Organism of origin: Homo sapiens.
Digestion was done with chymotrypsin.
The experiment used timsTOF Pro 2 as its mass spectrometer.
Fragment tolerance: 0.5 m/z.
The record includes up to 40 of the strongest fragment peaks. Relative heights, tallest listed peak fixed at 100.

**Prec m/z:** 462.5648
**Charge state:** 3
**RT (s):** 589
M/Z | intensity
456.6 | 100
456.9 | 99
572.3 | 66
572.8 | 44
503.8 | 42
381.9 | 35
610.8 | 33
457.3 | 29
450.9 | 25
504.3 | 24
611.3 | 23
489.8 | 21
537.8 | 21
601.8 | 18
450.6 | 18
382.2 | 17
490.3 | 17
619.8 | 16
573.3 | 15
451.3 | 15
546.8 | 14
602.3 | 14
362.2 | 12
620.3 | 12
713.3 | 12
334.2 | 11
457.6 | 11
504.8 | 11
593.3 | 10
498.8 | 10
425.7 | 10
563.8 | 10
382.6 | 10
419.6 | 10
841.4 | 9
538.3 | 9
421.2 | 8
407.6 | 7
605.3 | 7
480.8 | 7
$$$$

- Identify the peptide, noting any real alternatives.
  ELHSRPEQDKF 0.99

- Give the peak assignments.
  precursor-H2O+++: 456.6
y9++: 572.3
y8++: 503.8
y9+++ or y6++: 381.9
b10++: 610.8
b9++: 546.8
b3-H2O: 362.2
b10+++: 407.6
b5-H2O: 605.3

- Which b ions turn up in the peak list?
  b9 and b10.